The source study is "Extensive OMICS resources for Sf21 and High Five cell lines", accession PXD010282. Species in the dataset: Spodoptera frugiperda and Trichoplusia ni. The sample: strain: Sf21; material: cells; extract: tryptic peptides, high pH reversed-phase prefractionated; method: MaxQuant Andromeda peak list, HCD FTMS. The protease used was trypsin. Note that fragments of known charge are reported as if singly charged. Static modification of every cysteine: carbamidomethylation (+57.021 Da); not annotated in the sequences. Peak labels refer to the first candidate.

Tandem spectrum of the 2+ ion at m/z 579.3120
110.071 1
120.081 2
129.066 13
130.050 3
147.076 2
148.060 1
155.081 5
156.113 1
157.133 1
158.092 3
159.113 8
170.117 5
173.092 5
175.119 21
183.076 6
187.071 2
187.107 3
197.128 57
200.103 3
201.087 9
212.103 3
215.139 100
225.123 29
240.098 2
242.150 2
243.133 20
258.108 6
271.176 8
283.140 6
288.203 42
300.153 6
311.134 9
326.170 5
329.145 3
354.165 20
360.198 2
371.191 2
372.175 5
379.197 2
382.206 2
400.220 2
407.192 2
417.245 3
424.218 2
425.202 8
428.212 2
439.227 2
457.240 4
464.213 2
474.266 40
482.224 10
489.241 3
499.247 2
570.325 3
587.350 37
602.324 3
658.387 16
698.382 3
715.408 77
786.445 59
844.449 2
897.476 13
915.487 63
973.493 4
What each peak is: {"175.119": "y1+ +R", "288.203": "y2+ +I", "417.245": "y3+ +E", "474.266": "y4+ +G", "587.350": "y5+ +L", "658.387": "y6+ +A", "715.408": "y7+ +G", "786.445": "y8+ +A", "915.487": "y9+ +E", "243.133": "b2+ +EI", "372.175": "b3+ +E", "158.092": "y1-NH3+", "271.176": "y2-NH3+", "400.220": "y3-NH3+", "457.240": "y4-NH3+", "570.325": "y5-NH3+", "698.382": "y7-NH3+", "897.476": "y9-H2O+", "225.123": "b2-H2O+", "354.165": "b3-H2O+", "425.202": "b4-H2O+", "482.224": "b5-H2O+", "215.139": "a2+", "129.066": "AG internal", "173.092": "EA-CO internal", "183.076": "EA-H2O internal", "187.071": "GE internal", "200.103": "AGA internal", "201.087": "EA internal", "240.098": "EAG-H2O internal", "242.150": "GAL internal", "258.108": "EAG internal", "300.153": "LGE internal", "329.145": "EAGA internal", "371.191": "IEAG internal"}
Match: EIEAGALGEIR, 0.99
Explained intensity: 82%
Bond coverage: 9 of 10
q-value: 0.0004
Neutral mass: 1156.609 Da
Stretches of unproven order: E1-I2